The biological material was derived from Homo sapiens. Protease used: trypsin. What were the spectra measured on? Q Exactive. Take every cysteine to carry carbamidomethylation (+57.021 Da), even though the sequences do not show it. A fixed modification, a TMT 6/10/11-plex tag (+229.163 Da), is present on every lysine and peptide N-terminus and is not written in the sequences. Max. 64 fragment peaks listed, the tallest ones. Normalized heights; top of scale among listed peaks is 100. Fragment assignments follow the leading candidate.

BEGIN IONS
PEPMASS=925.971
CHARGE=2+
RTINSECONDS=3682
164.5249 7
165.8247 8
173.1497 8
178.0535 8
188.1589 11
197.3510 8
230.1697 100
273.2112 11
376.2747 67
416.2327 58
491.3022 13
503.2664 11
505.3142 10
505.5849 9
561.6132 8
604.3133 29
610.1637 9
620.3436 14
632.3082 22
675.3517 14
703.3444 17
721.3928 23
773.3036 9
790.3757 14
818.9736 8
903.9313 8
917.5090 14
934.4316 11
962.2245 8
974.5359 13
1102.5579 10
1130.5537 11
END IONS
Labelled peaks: y1+ +K 376.2747 | y2+ +D 491.3022 | y3+ +E 620.3436 | y4+ +T 721.3928 | y6+ +PV 917.5090 | y7+ +G 974.5359 | b2+ +AD 416.2327 | b3+ +S 503.2664 | b4+ +E 632.3082 | b5+ +A 703.3444 | b6+ +S 790.3757 | b8+ +SG 934.4316 | b10+ +PV 1130.5537 | a1+ 273.2112 | a4+ 604.3133 | a5+ 675.3517 | a10+ 1102.5579 | intact tag 230.1697
Best match: ADSEASSGPVTEDK - 99%
Modifications: only the fixed ones
Theoretical neutral mass: 1849.9311 Da
Share of listed intensity explained: 79%
Cleavages seen: 11 of 13
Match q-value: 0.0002
Protein: SLIT-ROBO Rho GTPase-activating protein 1 (SRGAP1, Q7Z6B7)
Position in protein: 814-827
Organism: Homo sapiens
Precursor neutral mass: 1849.927 Da